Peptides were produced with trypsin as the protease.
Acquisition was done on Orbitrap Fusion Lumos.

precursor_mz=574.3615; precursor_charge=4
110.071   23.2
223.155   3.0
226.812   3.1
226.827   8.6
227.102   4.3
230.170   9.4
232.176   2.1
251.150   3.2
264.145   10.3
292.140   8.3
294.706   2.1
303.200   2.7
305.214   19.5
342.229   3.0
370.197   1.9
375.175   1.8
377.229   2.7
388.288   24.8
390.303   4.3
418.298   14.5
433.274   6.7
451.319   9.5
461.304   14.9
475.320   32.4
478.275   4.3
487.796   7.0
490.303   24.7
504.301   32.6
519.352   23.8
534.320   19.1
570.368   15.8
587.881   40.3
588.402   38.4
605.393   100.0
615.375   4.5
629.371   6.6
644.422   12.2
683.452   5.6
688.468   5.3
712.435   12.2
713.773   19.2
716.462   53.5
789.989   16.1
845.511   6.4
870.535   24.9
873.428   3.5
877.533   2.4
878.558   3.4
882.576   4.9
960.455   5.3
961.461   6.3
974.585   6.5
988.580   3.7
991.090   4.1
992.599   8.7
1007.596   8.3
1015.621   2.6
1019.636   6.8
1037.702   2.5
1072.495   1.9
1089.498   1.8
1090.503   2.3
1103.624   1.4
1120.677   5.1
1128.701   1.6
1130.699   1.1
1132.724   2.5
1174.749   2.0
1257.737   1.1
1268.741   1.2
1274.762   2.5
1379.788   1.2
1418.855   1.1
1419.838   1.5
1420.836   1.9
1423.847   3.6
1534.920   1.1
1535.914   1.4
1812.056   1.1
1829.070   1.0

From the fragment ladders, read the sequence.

The precursor at m/z 574.3615, charge 4+, has a neutral mass of 2293.417 Da.

y ions, from the C-terminus, starting at water plus a proton (19.018):
y1 451.319: +432.301 = K(+304.21)
y3 605.393: +154.074 = a gap that fits G + P (order open)
y4 1037.702: +432.309 = K(+304.21)
y5 1174.749: +137.047 = H
Mass difference, last y ion to MH+: 1119.68 = a gap that this step does not resolve

From a start of one proton (1.007), the b ions read from the N-terminal end:
b1 418.298: +417.291 = L/I with the terminal +304.21
b2 475.320: +57.022 = G
b3 588.402: +113.082 = L/I
b4 716.462: +128.060 = Q
b6 870.535: +154.073 = a gap that fits G + P (order open)
b7 1007.596: +137.061 = H
b8 1120.677: +113.081 = L/I
b9 1257.737: +137.060 = H

From these steps alone: (tmtpro)-LGLQ[154.073 Da]HLHK(tmtpro)[154.074 Da]K(tmtpro). Each L may be isoleucine.

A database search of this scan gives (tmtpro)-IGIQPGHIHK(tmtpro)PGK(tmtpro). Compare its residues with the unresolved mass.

Gap 154.073 -> PG (154.074)
Gap 154.074 -> PG (154.074)
The whole peptide comes to 2293.420 Da, against 2293.417 measured.

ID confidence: 99%
Peaks accounted for: 605.393 = y(3)+, 716.462 = b(4)+, 587.881 = y(5)++, 588.402 = b(3)+, 504.301 = b(7)++, 475.320 = b(2)+, 870.535 = b(6)+, 519.352 = y(4)++, 110.071 = immonium H, 305.214 = tag ion, 789.989 = y(9)++, 570.368 = internal HK(tmtpro), 418.298 = b(1)+, 644.422 = y(6)++, 451.319 = y(1)+, 292.140 = internal PGH, 1007.596 = b(7)+, 629.371 = b(9)++, 974.585 = internal PGHIHK(tmtpro), 683.452 = internal IHK(tmtpro), 688.468 = a(4)+, 1120.677 = b(8)+, 615.375 = b(12)+++, 390.303 = a(1)+, 251.150 = internal HI, 223.155 = internal HI-CO, 303.200 = y(3)++, 1037.702 = y(4)+, 1174.749 = y(5)+, 1257.737 = b(9)+